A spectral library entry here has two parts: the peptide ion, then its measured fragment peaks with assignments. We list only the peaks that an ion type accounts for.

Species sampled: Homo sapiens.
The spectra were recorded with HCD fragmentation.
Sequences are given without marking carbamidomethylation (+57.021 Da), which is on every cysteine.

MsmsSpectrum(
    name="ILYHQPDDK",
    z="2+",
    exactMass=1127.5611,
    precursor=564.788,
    msms={110.072: (100, "imm. H"), 129.102: (83, "y1-H2O"), 130.086: (31, "y1-NH3"), 136.076: (63, "imm. Y"), 147.113: (61, "y1"), 199.181: (100, "a2"), 227.176: (58, "b2"), 262.140: (100, "y2"), 266.125: (35, "internal HQ"), 301.130: (37, "internal YH"), 370.172: (36, "y6^2"), 429.188: (41, "internal YHQ"), 451.704: (52, "y7^2"), 474.220: (78, "y4"), 508.246: (37, "y8^2"), 527.298: (14, "b4"), 542.273: (18, "internal LYHQ"), 584.268: (22, "y5-H2O"), 585.252: (37, "y5-NH3"), 602.279: (22, "y5"), 655.358: (31, "b5"), 739.338: (50, "y6"), 867.441: (16, "b7"), 902.401: (69, "y7"), 1015.484: (21, "y8")}
)
Assignment confidence: 99%

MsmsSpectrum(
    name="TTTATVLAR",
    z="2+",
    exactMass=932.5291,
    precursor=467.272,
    msms={175.107: (22, "a2"), 175.120: (7, "y1"), 185.092: (14, "b2-H2O"), 203.102: (17, "b2"), 246.155: (5, "y2"), 286.139: (8, "b3-H2O"), 357.218: (12, "y7-H2O^2"), 359.238: (12, "y3"), 458.307: (14, "y4"), 559.355: (44, "y5"), 630.392: (35, "y6"), 713.434: (7, "y7-H2O"), 731.439: (100, "y7"), 832.486: (5, "y8")}
)
Assignment confidence: 99%

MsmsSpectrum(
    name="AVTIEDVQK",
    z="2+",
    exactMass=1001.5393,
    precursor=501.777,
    msms={129.102: (8, "y1-H2O"), 130.086: (3, "y1-NH3"), 143.118: (82, "a2"), 147.113: (6, "y1"), 171.113: (32, "b2"), 187.144: (43, "internal TI-CO"), 197.128: (3, "internal TI-H2O"), 201.123: (3, "internal VT"), 215.139: (14, "internal TI"), 228.134: (5, "internal VQ"), 245.077: (3, "internal ED"), 254.149: (9, "b3-H2O"), 257.160: (8, "y2-H2O"), 258.144: (13, "y2-NH3"), 272.160: (11, "b3"), 275.171: (16, "y2"), 344.144: (4, "internal EDV"), 358.161: (4, "internal IED"), 367.234: (3, "b4-H2O"), 374.239: (15, "y3"), 459.208: (12, "internal TIED"), 472.204: (2, "internal EDVQ"), 489.266: (17, "y4"), 492.771: (8, "parent-H2O^2"), 600.297: (9, "y5-H2O"), 611.300: (2, "b6-H2O"), 618.308: (72, "y5"), 731.392: (32, "y6"), 814.427: (3, "y7-H2O"), 832.439: (100, "y7")}
)
Assignment confidence: 99%